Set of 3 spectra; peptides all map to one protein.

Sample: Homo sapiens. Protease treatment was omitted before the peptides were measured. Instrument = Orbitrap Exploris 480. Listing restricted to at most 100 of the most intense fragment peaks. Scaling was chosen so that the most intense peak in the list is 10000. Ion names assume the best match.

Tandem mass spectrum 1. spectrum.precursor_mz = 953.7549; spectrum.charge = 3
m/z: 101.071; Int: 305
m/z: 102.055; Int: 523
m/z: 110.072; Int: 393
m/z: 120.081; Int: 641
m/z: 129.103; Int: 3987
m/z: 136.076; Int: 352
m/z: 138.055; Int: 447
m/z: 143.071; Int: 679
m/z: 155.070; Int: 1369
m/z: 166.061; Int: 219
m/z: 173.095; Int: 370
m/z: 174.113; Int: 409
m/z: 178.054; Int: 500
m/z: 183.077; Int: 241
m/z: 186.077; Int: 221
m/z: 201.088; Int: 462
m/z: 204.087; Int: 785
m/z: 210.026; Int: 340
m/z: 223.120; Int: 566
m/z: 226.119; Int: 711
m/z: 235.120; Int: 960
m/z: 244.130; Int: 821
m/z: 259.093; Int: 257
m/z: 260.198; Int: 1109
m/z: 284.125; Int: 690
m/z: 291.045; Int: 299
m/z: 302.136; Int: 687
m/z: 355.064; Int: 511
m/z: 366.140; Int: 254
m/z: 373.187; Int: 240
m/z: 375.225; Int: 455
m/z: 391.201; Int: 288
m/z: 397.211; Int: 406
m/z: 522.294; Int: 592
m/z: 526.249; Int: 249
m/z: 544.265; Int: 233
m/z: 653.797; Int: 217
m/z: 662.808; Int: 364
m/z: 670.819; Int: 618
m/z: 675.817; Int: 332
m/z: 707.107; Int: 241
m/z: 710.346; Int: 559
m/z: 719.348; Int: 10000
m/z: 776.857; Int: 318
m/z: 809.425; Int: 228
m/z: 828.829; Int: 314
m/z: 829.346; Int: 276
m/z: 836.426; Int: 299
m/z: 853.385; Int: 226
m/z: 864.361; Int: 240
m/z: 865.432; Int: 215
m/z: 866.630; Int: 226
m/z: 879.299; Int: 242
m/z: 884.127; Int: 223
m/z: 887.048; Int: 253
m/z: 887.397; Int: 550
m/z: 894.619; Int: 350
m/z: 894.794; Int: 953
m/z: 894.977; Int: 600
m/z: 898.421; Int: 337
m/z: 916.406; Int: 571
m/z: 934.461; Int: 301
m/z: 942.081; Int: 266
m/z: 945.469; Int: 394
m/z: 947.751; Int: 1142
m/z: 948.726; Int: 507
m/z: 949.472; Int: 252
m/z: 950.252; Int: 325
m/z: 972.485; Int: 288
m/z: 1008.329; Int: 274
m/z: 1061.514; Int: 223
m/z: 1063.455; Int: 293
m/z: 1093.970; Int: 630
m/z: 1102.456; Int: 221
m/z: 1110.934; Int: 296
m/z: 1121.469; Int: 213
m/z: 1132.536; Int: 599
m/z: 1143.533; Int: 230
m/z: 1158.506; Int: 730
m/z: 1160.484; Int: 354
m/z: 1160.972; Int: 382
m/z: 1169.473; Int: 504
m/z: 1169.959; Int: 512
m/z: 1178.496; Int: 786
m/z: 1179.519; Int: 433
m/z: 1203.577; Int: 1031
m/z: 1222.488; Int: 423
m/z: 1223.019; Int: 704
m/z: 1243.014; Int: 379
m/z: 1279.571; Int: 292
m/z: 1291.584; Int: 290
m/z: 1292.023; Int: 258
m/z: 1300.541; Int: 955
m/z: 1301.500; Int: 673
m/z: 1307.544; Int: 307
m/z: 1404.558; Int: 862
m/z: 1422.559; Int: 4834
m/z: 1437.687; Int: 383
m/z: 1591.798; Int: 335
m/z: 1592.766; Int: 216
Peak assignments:
y2 260.198
y3 375.225
y4 522.294
y9 1132.536
y10 1203.577
y11^2 670.819
y12 1437.687
y12^2 719.348
y13^2 776.857
y15^2 898.421
y18^2 1093.970
y19^2 1158.506
y20^2 1223.019
y21^2 1279.571
b2 201.088
b3 302.136
b5 544.265
b11 1307.544
b12 1422.559
b14^2 828.829
b15^2 864.361
b20^2 1169.473
b21^2 1243.014
b22^2 1300.541
y12-18^2 710.346
b2-18 183.077
b3-18 284.125
b4-18 397.211
b5-18 526.249
b12-18 1404.558
b19-18^2 1110.934
b20-18^2 1160.484
b20-17^2 1160.972
b22-17^2 1292.023
a1 102.055
a2 173.095
parent-18^3 947.751
int(PH) 235.120
int(KD) 244.130
int(EE) 259.093
int(FDK) 391.201
Imm-H 110.072
Imm-F 120.081
Imm-Y 136.076
Shortlist: {"EATLEEC[+57.0215]C[+57.0215]AKDDPHAC[+57.0215]YSTVFDKL": 0.99}

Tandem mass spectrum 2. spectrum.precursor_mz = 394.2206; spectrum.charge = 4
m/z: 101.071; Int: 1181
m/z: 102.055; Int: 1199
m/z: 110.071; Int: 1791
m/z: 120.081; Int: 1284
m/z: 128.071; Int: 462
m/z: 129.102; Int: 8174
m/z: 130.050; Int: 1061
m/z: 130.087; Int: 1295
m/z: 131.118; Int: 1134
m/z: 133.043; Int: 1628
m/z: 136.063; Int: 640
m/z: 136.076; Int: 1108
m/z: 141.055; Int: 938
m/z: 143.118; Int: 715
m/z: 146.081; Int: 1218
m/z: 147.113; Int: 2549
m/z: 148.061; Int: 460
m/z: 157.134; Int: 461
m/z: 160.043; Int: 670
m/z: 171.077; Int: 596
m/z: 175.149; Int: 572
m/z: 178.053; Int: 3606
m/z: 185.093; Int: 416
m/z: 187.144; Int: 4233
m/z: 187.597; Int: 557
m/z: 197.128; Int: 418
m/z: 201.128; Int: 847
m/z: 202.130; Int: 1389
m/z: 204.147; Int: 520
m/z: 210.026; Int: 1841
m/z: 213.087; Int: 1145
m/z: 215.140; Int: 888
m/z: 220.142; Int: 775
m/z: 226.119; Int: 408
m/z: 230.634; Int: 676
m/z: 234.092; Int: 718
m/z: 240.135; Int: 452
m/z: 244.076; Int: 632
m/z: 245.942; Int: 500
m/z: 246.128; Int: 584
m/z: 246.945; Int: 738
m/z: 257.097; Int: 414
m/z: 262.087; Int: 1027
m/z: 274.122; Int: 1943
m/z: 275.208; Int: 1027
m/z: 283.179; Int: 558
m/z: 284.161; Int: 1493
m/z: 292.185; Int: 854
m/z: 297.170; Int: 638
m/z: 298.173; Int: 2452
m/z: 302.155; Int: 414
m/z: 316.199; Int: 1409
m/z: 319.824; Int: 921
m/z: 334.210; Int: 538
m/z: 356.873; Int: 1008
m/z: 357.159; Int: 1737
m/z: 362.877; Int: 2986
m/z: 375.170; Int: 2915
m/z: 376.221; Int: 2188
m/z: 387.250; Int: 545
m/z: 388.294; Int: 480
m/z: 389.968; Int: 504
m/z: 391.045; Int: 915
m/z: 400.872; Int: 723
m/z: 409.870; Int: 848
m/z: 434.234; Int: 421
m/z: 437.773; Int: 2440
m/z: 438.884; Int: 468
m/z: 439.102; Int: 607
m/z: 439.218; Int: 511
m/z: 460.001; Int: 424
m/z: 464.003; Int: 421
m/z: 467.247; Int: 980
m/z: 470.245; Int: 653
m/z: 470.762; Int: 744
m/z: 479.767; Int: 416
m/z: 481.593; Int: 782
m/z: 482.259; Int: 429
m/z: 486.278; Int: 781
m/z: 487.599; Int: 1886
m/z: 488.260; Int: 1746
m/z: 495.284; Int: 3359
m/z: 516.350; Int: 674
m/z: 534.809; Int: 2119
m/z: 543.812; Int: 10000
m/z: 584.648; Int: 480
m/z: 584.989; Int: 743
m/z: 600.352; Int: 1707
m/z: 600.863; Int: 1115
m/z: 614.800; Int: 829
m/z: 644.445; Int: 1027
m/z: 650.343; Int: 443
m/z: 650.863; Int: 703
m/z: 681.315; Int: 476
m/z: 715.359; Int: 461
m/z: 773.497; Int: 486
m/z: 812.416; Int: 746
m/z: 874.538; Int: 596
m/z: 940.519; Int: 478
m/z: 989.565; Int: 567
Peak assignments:
y1 147.113
y2 275.208
y3 388.294
y4 516.350
y5 644.445
y6 773.497
y6^2 387.250
y7 874.538
y7^2 437.773
y7^3 292.185
y8 989.565
y8^2 495.284
y9^2 543.812
y9^3 362.877
y10^2 600.352
y12^3 487.599
b2 274.122
b3 375.170
b4 488.260
b11^2 650.343
y1-18 129.102
y1-17 130.087
y8-18^2 486.278
y9-18^2 534.809
b3-18 357.159
b4-18 470.245
a2 246.128
parent-17^4 389.968
Imm-Q 101.071
Imm-E 102.055
Imm-C(cam) 133.043
Shortlist: {"IC[+57.0215]TLPDTEKQIKK": 0.99}

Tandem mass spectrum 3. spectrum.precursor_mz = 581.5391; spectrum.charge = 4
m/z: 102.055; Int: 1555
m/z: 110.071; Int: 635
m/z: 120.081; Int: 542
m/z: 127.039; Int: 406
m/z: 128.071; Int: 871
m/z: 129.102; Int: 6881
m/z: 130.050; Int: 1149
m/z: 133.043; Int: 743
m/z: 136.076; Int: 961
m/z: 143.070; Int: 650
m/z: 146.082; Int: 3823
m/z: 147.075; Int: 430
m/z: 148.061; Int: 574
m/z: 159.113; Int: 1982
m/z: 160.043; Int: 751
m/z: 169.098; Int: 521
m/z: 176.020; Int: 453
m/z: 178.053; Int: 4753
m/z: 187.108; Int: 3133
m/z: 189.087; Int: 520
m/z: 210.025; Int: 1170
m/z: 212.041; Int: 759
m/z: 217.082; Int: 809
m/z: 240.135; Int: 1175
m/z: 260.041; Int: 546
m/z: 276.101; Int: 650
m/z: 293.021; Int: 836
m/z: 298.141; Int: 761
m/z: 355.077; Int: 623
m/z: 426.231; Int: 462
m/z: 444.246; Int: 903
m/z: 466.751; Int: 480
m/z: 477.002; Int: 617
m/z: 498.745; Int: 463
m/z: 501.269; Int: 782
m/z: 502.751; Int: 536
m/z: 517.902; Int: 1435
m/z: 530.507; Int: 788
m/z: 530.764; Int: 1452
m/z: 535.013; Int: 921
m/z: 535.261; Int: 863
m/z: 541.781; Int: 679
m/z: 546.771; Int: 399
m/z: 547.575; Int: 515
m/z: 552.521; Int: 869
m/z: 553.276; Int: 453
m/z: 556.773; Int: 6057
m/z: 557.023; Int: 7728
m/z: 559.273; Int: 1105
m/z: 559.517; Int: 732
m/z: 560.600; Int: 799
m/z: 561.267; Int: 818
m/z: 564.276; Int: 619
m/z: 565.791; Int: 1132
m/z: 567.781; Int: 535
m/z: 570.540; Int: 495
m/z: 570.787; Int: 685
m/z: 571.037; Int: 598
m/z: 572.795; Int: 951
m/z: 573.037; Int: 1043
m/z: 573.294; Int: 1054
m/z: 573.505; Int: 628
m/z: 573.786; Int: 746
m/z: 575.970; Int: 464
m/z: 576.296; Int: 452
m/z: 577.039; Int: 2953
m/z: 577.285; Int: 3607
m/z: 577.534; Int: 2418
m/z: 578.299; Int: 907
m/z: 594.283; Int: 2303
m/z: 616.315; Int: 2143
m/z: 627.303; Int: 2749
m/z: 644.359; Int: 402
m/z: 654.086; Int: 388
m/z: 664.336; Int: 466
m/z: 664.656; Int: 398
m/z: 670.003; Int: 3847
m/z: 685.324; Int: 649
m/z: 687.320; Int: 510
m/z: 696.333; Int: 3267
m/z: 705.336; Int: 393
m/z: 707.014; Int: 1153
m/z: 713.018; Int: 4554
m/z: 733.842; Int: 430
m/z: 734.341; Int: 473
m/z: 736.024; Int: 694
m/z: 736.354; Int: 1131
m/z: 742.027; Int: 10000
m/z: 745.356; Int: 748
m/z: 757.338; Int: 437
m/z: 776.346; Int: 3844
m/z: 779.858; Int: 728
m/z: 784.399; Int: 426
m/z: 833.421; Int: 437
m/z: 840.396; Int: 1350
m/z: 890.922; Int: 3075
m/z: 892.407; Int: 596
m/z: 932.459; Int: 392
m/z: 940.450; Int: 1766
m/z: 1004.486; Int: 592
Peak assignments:
y2 276.101
y8^2 501.269
y9^2 565.791
y10^2 616.315
y11^2 696.333
y12^2 776.346
y12^3 517.902
y13^2 840.396
y13^3 560.600
y14^2 890.922
y14^3 594.283
y15^2 940.450
y15^3 627.303
y16^2 1004.486
y16^3 670.003
y16^4 502.751
y17^3 713.018
y17^4 535.013
y18^3 742.027
y18^4 556.773
b2 187.108
b4 444.246
b6 644.359
b8^2 466.751
b9^2 546.771
y5-17 685.324
y6-17 784.399
y11-18^2 687.320
b2-18 169.098
b3-18 298.141
b4-18 426.231
a2 159.113
parent-18^4 577.039
parent-17^4 577.285
int(SE-28) 189.087
int(SE) 217.082
Imm-E 102.055
Imm-C(cam) 133.043
y17^4 isotope 535.261
y18^4 isotope 557.023
parent-17^4 isotope 577.534
Shortlist: {"VSEKVTKC[+57.0215]C[+57.0215]TESLVNRRPC[+57.0215]": 0.99}

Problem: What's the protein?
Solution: Albumin (ALB, P02769, Bos taurus).

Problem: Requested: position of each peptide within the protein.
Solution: EATLEECCAKDDPHACYSTVFDKL (377-400), VSEKVTKCCTESLVNRRPC (492-510), ICTLPDTEKQIKK (536-548).

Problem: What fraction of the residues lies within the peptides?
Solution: Of 607 residues, they cover 56 (9%).